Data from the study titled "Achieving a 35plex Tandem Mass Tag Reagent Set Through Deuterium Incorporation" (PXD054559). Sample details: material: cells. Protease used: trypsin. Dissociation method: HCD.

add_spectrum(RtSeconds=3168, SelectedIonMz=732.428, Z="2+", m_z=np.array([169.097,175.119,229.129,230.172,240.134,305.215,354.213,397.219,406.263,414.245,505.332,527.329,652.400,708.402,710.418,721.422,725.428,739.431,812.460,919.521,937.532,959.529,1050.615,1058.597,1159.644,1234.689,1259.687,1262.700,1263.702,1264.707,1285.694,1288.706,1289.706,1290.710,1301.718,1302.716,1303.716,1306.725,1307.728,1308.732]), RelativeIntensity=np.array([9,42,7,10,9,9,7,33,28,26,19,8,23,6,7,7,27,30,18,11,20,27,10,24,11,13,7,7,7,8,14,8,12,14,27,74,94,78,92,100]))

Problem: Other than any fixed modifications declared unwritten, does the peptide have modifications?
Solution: Yes. Modification entry: a TMTpro tag on the N-terminus.

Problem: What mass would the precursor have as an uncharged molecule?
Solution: Mass (neutral) 1462.841 Da, computed as (m/z − 1.00728) × 2.

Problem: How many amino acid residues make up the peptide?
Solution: It has 11 residues.

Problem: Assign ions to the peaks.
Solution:
* 175.12 = y1
* 229.13 = y2-NH3
* 240.13 = internal PAA
* 305.22 = intact tag
* 354.21 = y7-H2O++
* 397.22 = y4-NH3
* 406.26 = b1
* 414.25 = y4
* 505.33 = b2
* 527.33 = y5
* 652.40 = b3
* 708.40 = y7-NH3
* 721.42 = b4-H2O
* 725.43 = y7
* 739.43 = b4
* 812.46 = y8
* 919.52 = b6-H2O
* 937.53 = b6
* 959.53 = y9
* 1050.62 = b7
* 1058.60 = y10

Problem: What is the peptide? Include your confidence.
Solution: [TMTpro]-TVFSPTLPAAR
Probability: 0.99
Alternatives: none in contention